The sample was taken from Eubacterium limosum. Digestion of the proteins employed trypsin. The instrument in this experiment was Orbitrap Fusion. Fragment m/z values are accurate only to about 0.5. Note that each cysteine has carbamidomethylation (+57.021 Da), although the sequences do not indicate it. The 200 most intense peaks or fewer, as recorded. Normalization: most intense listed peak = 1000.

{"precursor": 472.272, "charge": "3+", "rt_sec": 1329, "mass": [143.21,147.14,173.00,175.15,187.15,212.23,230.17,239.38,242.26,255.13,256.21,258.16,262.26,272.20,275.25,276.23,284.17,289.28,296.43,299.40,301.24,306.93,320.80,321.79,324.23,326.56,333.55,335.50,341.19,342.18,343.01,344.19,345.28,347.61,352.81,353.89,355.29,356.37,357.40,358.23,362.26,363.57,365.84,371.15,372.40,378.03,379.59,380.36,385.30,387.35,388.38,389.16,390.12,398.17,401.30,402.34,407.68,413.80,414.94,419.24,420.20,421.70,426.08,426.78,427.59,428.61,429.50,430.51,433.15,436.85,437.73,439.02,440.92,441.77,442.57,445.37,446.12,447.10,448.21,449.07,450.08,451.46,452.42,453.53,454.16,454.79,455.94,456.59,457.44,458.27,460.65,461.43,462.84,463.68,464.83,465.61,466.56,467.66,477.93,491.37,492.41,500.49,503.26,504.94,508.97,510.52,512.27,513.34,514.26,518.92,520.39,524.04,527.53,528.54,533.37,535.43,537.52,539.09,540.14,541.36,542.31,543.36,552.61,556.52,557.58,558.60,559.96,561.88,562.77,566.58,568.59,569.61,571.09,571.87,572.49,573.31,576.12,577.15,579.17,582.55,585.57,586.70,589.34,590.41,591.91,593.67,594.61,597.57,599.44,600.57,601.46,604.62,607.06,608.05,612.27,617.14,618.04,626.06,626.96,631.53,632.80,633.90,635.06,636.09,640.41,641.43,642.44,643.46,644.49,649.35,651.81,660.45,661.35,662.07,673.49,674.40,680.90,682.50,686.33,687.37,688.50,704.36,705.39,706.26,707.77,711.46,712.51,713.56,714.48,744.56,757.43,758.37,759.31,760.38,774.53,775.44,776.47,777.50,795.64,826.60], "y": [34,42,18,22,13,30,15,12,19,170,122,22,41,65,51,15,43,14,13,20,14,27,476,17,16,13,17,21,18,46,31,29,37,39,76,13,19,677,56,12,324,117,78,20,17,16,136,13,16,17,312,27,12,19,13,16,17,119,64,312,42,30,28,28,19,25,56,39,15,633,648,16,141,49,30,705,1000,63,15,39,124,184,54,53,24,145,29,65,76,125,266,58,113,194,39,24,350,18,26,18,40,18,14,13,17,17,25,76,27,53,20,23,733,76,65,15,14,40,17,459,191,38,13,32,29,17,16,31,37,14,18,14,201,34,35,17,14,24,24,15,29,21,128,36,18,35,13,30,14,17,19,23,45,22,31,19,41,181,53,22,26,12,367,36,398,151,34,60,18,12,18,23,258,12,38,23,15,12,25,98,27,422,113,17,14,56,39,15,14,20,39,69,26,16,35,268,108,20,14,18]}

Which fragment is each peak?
{"527.53": "b10++", "356.37": "b7++", "437.73": "y8++", "320.80": "b6++", "541.36": "b5", "704.36": "y6", "640.41": "b6", "635.06": "b12++", "466.56": "precursor-H2O+++", "362.26": "y3", "388.38": "y7++", "775.44": "y7", "571.09": "b11++", "542.31": "b5 13C", "626.06": "b12-H2O++", "641.43": "b6 13C", "589.34": "y5", "458.27": "y4-NH3", "413.80": "b8++", "705.39": "y6 13C", "776.47": "y7 13C", "687.37": "y6-NH3", "711.46": "b7", "275.25": "y2", "147.14": "y1", "590.41": "y5 13C", "688.50": "y6-NH3 13C"}

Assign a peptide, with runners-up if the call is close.
RLVTAVADNLSQK
Estimated confidence: very strong
Next best: none